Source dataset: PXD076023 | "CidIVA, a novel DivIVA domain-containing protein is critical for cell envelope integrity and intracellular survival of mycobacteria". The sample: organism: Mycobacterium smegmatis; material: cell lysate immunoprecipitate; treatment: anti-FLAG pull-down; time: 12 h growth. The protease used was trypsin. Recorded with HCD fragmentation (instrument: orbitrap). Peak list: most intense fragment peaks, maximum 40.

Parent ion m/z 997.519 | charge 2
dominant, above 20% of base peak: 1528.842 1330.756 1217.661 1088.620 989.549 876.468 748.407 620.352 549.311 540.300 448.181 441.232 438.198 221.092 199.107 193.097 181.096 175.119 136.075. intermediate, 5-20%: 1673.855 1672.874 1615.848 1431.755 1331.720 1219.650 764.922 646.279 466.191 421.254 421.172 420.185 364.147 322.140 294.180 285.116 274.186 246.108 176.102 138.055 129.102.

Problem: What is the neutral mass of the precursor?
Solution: 1993.023 Da, from (m/z − 1.00728) × 2.

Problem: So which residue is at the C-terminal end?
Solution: The residue is arginine (R).

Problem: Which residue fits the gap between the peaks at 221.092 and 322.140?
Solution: The gap comes to 101.048. The residue that fits is threonine (T), residue mass 101.048.

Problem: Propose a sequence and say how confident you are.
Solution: {"GYTGSPTIEVLQQAQFVR": 0.99}

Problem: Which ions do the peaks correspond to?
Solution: immonium Y at 136.075, y1 at 175.119, PT-H2O internal at 181.096, a2 at 193.097, PT internal at 199.107, b2 at 221.092, TGS internal at 246.108, y2 at 274.186, b3 at 322.140, y3 at 421.254, a5 at 438.198, PTIE internal at 441.232, b5-H2O at 448.181, b5 at 466.191, PTIEV internal at 540.300, y4 at 549.311, y5 at 620.352, b7-H2O at 646.279, y6 at 748.407, y13^2 at 764.922, y7 at 876.468, y8 at 989.549, y9 at 1088.620, y10 at 1217.661, y11 at 1330.756, y13 at 1528.842, y15 at 1672.874

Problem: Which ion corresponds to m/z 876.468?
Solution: For m/z 876.468, the assignment is y7: the last 7 residues (QQAQFVR), charge 1+.

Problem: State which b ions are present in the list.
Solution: b2, b3 and b5.

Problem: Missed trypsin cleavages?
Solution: None present.